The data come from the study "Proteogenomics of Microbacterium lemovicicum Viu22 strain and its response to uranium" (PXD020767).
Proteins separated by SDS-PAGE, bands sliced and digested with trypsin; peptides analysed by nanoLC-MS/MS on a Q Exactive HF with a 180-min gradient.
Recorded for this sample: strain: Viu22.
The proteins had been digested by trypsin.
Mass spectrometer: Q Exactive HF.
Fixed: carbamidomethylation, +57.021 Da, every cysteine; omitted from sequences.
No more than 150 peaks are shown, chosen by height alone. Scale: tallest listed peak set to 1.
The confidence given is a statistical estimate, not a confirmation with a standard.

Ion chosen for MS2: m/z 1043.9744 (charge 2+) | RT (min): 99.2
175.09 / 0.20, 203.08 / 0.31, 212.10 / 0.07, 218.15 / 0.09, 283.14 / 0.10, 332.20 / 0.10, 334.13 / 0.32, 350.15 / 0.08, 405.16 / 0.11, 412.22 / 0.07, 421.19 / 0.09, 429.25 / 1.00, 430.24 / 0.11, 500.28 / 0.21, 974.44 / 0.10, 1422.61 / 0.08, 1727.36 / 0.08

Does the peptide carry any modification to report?
None to report.

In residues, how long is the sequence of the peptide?
Residues: 19.

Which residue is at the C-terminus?
It is lysine (K).

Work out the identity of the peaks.
175.09 a(2), 203.08 b(2), 212.10 int(PN), 218.15 y(2), 283.14 int(APN), 332.20 y(3), 334.13 b(3), 405.16 b(4), 412.22 y(4)-NH3, 429.25 y(4), 500.28 y(5), 974.44 y(9)

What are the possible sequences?
AMMAFLVDAYSEEEAPNAK (0.99)

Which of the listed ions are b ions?
b2, b3 and b4.

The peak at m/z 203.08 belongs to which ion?
The peak at m/z 203.08 comes from b(2), that is, the first 2 residues (AM), charge 1+.

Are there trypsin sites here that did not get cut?
No missed sites.

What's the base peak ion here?
What appears at m/z 429.25 is y(4), namely the last 4 residues (PNAK), charge 1+.